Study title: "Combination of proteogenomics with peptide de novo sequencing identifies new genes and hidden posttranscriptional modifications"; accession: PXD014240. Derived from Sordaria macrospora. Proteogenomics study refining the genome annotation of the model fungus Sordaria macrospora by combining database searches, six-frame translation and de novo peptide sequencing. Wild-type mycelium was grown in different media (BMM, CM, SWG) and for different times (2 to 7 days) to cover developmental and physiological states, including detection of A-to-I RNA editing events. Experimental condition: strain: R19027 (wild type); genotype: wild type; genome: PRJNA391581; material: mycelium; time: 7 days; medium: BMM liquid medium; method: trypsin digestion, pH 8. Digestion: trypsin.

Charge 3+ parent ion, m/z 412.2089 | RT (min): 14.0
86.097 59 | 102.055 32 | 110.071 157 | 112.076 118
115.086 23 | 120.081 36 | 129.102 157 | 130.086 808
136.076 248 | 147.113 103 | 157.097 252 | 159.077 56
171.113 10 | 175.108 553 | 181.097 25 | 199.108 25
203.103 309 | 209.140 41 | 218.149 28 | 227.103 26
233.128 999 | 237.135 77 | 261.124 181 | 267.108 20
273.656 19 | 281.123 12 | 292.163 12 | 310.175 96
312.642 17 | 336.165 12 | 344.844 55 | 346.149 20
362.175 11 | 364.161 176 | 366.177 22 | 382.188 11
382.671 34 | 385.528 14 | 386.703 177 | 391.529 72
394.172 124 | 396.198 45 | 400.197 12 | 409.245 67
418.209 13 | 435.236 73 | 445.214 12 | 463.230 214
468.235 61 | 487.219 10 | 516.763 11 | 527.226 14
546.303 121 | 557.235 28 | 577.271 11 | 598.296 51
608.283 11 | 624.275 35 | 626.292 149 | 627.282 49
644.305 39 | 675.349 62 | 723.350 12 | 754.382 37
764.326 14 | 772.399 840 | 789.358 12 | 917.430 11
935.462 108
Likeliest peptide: TTPYPEHVYK
Confidence: 0.99
PTMs: none
Chemical formula: C58H83N13O17
Calculated mass: 1233.6030 Da
Cleavages seen: 8 of 9
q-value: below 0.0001
Species: Sordaria macrospora
Neutral mass: 1233.605 Da
Order taken from the database: none
Peak identities:
* 102.055 = E immonium
* 110.071 = H immonium
* 129.102 = y1-H2O
* 130.086 = y1-NH3
* 136.076 = Y immonium
* 147.113 = y1
* 171.113 = internal TP-CO
* 175.108 = a2
* 181.097 = internal TP-H2O
* 199.108 = internal TP
* 203.103 = b2
* 209.140 = internal HV-CO
* 227.103 = internal PE
* 233.128 = internal PY-CO
* 237.135 = internal HV
* 261.124 = internal PY
* 267.108 = internal EH
* 273.656 = y4^2
* 292.163 = y2-H2O
* 310.175 = y2
* 344.844 = y8^3
* 346.149 = internal PEH-H2O
* 364.161 = internal PEH
* 366.177 = internal EHV
* 386.703 = y6^2
* 400.197 = internal HVY
* 409.245 = y3
* 463.230 = internal PEHV
* 468.235 = y7^2
* 487.219 = internal PYPE
* 516.763 = y8^2
* 527.226 = internal YPEH
* 546.303 = y4
* 624.275 = internal PYPEH
* 626.292 = internal PEHVY
* 675.349 = y5
* 723.350 = internal PYPEHV
* 754.382 = y6-H2O
* 772.399 = y6
* 935.462 = y7